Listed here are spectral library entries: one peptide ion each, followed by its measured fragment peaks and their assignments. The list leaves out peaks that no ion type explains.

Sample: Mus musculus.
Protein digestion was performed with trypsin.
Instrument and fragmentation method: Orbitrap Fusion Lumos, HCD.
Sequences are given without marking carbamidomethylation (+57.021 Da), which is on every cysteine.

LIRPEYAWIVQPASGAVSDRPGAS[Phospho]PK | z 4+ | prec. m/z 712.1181
159.092: 343 [Imm-W]; 169.097: 111 [int PA]; 199.181: 76 [a2]; 226.119: 81 [int QP]; 228.134: 143 [int VQ]; 244.166: 233 [y2]; 384.190: 97 [int QPAS]; 413.241: 83 [b7-H2O(2+)]; 492.896: 92 [y15(3+)]; 515.280: 285 [b8(2+)];
571.826: 85 [b9(2+)]; 572.328: 96 [b9(2+) iso1]; 605.813: 169 [y13-H3PO4(2+)]; 636.287: 104 [y6]; 641.331: 142 [y14-H3PO4(2+)]; 654.800: 116 [y13(2+)]; 689.858: 728 [y15-H3PO4(2+)]; 738.847: 733 [y15(2+)]; 772.439: 84 [b6]; 792.388: 79 [y7];
793.866: 119 [y16-H2O(2+)]; 794.367: 188 [y16-NH3(2+)]; 803.406: 98 [y17-H3PO4(2+)]; 843.469: 474 [b7]; 896.460: 170 [y9-H3PO4]; 994.443: 85 [y9]; 995.508: 76 [y10-H3PO4]; 1001.558: 114 [a8]; 1029.549: 999 [b8]; 1114.641: 183 [a9];
1142.631: 507 [b9]; 1210.610: 98 [y13-H3PO4]; 1213.709: 90 [a10]; 1241.701: 238 [b10]; 1369.762: 95 [b11]; 1378.693: 71 [y15-H3PO4]
Posterior probability: 95%

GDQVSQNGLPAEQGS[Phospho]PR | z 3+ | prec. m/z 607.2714
169.097: 217 [int PA]; 173.055: 147 [b2]; 175.119: 250 [y1]; 216.098: 161 [int SQ]; 272.172: 999 [y2]; 298.140: 214 [int PAE]; 301.115: 342 [b3]; 372.190: 97 [a4]; 398.216: 312 [y4-H3PO4]; 400.180: 131 [b4];
412.206: 434 [y8-H3PO4(2+)]; 452.193: 89 [y8-H2O(2+)]; 461.196: 477 [y8(2+)]; 526.275: 256 [y5-H3PO4]; 655.312: 351 [y6-H3PO4]; 726.353: 247 [y7-H3PO4]; 735.285: 96 [y6-H2O]; 753.292: 151 [y6]; 786.345: 84 [b8]; 823.408: 990 [y8-H3PO4];
882.397: 89 [b9-NH3]; 921.384: 849 [y8]
Posterior probability: 99%